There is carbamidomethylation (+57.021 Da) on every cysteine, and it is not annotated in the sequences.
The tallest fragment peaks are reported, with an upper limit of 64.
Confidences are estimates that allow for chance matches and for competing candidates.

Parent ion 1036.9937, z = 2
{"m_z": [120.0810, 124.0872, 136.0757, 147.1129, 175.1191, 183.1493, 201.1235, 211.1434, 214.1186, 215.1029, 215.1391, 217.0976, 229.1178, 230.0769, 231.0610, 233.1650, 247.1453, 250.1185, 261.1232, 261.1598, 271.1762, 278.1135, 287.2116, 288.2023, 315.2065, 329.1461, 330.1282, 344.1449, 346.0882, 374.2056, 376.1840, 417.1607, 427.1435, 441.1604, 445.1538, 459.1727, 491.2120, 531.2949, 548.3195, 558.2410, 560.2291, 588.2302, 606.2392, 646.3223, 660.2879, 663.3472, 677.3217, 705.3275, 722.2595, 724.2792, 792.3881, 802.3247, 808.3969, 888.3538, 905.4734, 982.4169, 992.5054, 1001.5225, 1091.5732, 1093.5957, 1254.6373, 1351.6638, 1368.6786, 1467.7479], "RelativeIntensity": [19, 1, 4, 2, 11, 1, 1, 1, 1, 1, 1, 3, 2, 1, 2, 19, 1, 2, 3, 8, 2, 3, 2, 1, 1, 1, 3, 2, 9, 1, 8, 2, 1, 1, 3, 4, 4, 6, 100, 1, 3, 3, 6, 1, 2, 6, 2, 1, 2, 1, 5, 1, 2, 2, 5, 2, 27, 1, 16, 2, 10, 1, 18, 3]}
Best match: FLDDDVNYVSIEDPYIR
Certainty: very high
Intensity explained: 90% | Backbone bonds with an ion: 14 of 16 | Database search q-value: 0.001 | Neutral mass: 2071.973 Da
Interpreted peaks: 175.1191 y(1); 288.2023 y(2); 548.3195 y(4); 663.3472 y(5); 792.3881 y(6); 905.4734 y(7); 992.5054 y(8); 1091.5732 y(9); 1254.6373 y(10); 1368.6786 y(11); 1467.7479 y(12); 261.1598 b(2); 376.1840 b(3); 491.2120 b(4); 606.2392 b(5); 982.4169 b(8); 271.1762 y(2)-17; 531.2949 y(4)-17; 646.3223 y(5)-17; 1351.6638 y(11)-17; 588.2302 b(5)-18; 802.3247 b(7)-17; 233.1650 a(2); 201.1235 internal SI; 214.1186 internal VN; 215.1029 internal DV; 229.1178 internal LD; 231.0610 internal DD; 250.1185 internal NY-28; 261.1232 internal PY; 278.1135 internal NY; 329.1461 internal DVN; 330.1282 internal DDV; 344.1449 internal LDD; 346.0882 internal DDD; 374.2056 internal PYI; 445.1538 internal DDDV; 459.1727 internal LDDD; 120.0810 immonium F; 136.0757 immonium Y

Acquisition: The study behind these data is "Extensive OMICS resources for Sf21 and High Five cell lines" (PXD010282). The study covers Spodoptera frugiperda and Trichoplusia ni. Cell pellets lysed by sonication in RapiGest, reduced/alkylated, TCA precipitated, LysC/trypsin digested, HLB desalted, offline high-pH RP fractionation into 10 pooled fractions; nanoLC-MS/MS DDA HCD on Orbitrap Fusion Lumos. Digestion protease: trypsin. The peak lists were processed by MaxQuant, which moves fragments of known charge to their 1+ m/z.